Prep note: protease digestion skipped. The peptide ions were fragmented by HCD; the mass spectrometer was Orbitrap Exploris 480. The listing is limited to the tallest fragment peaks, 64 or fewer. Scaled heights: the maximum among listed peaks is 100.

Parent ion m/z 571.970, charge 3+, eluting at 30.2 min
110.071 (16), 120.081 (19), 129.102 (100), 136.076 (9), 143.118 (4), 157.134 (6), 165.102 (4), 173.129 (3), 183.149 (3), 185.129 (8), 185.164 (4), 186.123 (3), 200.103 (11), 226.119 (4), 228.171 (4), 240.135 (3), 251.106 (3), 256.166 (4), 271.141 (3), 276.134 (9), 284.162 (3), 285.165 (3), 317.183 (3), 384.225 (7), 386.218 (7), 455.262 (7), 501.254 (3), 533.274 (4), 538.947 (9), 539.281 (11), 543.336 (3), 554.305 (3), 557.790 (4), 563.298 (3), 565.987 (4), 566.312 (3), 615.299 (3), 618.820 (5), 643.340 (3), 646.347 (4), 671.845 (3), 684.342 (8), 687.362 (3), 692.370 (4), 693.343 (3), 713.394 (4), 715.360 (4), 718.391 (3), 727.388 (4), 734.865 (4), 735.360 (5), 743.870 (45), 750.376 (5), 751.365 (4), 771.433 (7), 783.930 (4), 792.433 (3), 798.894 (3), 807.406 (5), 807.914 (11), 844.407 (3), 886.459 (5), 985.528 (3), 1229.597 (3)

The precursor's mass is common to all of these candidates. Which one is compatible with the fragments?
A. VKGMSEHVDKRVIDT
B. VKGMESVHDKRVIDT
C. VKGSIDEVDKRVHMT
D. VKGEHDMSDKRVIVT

VKGSIDEVDKRVHMT, choice C.

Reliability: confident
Assigned peaks: immonium H = 110.071; b2 = 228.171; y2 = 251.106; y6²⁺ = 386.218; y14³⁺ = 538.947; y14³⁺ iso1 = 539.281; y9²⁺ = 557.790; y10²⁺ = 615.299; y5 = 643.340; y11²⁺ = 671.845; y12²⁺ = 715.360; y13-H2O²⁺ = 734.865; y13-NH3²⁺ = 735.360; y13²⁺ = 743.870; y6 = 771.433; y14²⁺ = 807.914; y7 = 886.459; y8 = 985.528; y10 = 1229.597